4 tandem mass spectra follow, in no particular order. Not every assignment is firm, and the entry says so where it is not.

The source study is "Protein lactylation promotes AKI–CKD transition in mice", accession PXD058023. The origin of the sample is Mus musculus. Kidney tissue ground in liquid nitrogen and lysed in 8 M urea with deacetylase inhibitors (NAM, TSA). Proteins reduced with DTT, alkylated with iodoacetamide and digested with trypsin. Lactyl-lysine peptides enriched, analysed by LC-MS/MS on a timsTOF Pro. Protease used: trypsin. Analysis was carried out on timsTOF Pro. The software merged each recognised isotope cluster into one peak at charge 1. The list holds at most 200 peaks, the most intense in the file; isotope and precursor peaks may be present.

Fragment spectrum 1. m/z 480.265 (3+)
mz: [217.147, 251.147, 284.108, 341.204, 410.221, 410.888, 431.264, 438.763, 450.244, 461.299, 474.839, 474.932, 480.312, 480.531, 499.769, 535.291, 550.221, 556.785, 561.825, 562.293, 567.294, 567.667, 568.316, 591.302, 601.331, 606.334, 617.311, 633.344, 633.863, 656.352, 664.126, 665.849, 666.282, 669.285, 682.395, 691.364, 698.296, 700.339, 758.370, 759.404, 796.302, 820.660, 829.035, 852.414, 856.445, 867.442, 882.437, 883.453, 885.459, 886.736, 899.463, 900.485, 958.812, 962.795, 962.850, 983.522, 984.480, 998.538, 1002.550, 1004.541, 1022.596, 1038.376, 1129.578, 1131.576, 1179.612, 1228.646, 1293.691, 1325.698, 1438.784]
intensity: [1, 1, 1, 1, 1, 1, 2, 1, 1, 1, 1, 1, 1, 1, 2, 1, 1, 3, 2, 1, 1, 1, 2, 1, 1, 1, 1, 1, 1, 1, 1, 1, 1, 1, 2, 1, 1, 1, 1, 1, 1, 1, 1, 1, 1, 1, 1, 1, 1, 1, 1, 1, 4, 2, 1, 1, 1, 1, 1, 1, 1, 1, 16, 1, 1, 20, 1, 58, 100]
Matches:
1. LPVMVW(+31.99)IHGGGLK [85%]
Peak annotations: 431.264 y5; 568.316 y6; 341.204 y7++; 899.463 y8; 998.538 y9; 499.769 y9++; 1129.578 y10; 1228.646 y11; 410.221 y11+++; 1325.698 y12; 882.437 y8-NH3; 556.785 y10-NH3++; 1438.784 parent; 251.147 internal-IH

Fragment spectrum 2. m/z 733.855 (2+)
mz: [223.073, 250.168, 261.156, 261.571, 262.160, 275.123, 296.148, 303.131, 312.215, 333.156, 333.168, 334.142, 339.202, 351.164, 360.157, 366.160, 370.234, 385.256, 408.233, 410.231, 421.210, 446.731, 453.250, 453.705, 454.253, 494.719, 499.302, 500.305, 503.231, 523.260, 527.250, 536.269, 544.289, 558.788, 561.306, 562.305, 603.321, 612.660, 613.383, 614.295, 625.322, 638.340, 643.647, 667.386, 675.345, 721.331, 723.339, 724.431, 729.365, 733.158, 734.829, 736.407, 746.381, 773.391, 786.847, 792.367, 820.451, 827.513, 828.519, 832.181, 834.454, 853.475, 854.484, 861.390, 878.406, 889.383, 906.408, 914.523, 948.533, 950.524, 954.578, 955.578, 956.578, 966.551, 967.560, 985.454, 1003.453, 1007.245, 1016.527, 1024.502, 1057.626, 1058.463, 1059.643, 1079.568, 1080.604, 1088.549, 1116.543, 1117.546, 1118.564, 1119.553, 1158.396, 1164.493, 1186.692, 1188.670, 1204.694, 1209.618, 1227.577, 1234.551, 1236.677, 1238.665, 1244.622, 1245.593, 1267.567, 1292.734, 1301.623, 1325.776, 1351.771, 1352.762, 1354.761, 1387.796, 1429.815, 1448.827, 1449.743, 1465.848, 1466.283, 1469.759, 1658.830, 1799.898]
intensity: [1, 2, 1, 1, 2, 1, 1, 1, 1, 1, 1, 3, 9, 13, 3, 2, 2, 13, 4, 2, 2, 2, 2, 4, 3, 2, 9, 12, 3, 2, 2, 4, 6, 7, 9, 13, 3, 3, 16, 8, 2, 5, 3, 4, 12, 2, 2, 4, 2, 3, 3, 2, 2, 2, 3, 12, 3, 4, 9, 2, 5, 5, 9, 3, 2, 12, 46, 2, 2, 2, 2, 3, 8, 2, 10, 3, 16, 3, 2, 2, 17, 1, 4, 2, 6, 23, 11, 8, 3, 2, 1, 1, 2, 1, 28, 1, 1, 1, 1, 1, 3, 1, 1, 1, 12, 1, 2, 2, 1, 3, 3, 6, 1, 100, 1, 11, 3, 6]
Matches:
1. MLDM(+15.99)K(+86.04)ANPIQGF [80%]
2. M(+15.99)LDMK(+86.04)ANPIQGF [10%]
Peak annotations, assuming the first: 351.164 y3; 561.306 y5; 675.345 y6; 746.381 y7; 360.157 b3; 721.331 b5; 792.367 b6; 906.408 b7; 453.705 b7++; 1003.453 b8; 1116.543 b9; 1244.622 b10; 1301.623 b11; 333.156 y3-H2O; 334.142 y3-NH3; 729.365 y7-NH3; 889.383 b7-NH3; 985.454 b8-H2O; 1227.577 b10-NH3; 614.295 b10-NH3++; 878.406 a7; 1088.549 a9; 339.202 internal-PIQ; 1117.546 b9 isotope

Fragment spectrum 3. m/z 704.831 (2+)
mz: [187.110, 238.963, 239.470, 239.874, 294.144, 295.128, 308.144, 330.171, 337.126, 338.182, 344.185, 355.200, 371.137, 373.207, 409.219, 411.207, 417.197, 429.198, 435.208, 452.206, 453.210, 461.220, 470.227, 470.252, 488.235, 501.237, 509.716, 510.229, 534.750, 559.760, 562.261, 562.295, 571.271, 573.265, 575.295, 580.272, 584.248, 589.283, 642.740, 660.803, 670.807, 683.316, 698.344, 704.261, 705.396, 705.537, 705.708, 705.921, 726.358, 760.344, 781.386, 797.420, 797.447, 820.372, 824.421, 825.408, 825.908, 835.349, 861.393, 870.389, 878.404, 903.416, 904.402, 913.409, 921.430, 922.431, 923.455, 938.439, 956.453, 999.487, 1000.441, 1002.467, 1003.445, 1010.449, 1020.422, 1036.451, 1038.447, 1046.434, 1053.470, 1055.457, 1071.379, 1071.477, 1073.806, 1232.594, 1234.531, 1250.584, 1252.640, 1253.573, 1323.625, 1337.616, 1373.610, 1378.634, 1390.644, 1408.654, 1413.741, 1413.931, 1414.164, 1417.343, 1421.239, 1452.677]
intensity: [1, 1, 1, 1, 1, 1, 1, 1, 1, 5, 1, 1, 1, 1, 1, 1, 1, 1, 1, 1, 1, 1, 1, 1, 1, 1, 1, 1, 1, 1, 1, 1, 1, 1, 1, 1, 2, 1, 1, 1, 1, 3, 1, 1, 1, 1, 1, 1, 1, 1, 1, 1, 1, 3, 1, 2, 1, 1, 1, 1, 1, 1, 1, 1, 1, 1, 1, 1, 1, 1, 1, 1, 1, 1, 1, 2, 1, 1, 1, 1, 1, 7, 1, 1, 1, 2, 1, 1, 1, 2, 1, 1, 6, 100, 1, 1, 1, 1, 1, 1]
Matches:
1. ASK(+86.04)DTHVMDYR [90%]
Peak annotations: 338.182 y2; 453.210 y3; 584.248 y4; 683.316 y5; 820.372 y6; 921.430 y7; 461.220 y7++; 1036.451 y8; 1250.584 y9; 1337.616 y10; 373.207 b3; 488.235 b4; 589.283 b5; 825.408 b7; 956.453 b8; 1071.477 b9; 1234.531 b10; 903.416 y7-H2O; 904.402 y7-NH3; 452.206 y7-H2O++; 660.803 y10-NH3++; 355.200 b3-H2O; 470.227 b4-H2O; 571.271 b5-H2O; 938.439 b8-H2O; 1053.470 b9-H2O; 797.420 a7; 1408.654 parent; 417.197 internal-SK(+86.04)D; 922.431 y7 isotope

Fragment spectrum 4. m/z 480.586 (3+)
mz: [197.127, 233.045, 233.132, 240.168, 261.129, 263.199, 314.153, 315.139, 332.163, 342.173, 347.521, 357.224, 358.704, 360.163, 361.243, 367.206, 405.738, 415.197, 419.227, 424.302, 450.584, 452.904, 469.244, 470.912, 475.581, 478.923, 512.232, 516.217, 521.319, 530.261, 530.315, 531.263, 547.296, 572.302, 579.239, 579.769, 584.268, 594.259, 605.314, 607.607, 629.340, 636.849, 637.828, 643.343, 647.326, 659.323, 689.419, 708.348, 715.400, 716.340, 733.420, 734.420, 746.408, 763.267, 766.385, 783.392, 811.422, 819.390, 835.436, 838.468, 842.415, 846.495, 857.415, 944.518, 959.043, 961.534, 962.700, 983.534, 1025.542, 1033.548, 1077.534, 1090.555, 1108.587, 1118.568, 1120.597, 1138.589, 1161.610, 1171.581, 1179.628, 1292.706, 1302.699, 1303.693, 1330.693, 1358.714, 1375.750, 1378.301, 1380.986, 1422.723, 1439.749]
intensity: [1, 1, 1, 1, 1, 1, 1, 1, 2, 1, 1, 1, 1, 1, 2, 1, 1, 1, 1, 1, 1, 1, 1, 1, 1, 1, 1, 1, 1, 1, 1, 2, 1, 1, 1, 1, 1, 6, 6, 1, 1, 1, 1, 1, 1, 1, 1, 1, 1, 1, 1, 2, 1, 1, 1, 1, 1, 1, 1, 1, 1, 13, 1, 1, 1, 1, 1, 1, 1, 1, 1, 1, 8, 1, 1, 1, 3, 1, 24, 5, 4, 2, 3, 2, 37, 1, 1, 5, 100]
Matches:
1. M(+15.99)LADFLSKEK(+86.04)R [15%]
2. M(+15.99)LADFLSK(+86.04)EKR [15%]
Peak annotations, assuming the first: 733.420 y5; 367.206 y5++; 846.495 y6; 1108.587 y8; 1179.628 y9; 1292.706 y10; 261.129 b2; 332.163 b3; 594.259 b5; 715.400 y5-H2O; 358.704 y5-NH3++; 1161.610 y9-H2O; 197.127 b2-CH4SO; 314.153 b3-H2O; 530.261 b5-CH4SO; 643.343 b6-CH4SO; 233.132 a2; 1439.749 parent